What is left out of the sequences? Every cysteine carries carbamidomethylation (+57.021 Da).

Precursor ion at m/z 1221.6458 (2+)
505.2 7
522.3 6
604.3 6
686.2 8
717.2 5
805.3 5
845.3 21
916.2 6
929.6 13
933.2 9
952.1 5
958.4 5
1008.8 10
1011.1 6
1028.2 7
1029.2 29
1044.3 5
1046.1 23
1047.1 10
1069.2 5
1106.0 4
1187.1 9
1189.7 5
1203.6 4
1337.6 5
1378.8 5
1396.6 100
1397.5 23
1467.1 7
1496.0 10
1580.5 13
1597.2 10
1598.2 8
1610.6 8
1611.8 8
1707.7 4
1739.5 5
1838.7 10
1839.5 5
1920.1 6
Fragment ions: 505.2 [y4], 522.3 [b5-H2O], 604.3 [y5], 686.2 [b6-NH3], 717.2 [y6], 845.3 [y8], 929.6 [b8-H2O], 952.1 [y17++], 958.4 [y9], 1008.8 [y18++], 1028.2 [b9-H2O], 1029.2 [b9-NH3], 1044.3 [y19++], 1046.1 [b9], 1047.1 [b9 M+1], 1378.8 [y13-H2O], 1396.6 [y13], 1397.5 [y13 M+1], 1496.0 [y14], 1610.6 [y15], 1707.7 [b16-H2O], 1838.7 [b17], 1920.1 [b18-H2O]
Top candidate: QLLANYEDVPNNLIGAIVESNR (confidence 0.99)
Modified residues: none
Formula: C106H172N30O36
Theoretical neutral mass: 2441.2551 Da
Precursor mass error: +9.0 ppm
Protein: UDP-glucose 6-dehydrogenase (C8U37_10235, A0A2T5IQ34)
Taxon: Trichococcus patagoniensis
Neutral mass: 2441.277 Da

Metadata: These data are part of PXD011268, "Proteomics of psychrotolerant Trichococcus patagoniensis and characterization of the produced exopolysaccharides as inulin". Sample organism: Trichococcus patagoniensis. Digested with trypsin. The spectra come from LTQ Orbitrap, and fragmentation was by CID. Low-resolution MS/MS; allow 0.5 m/z on fragment masses.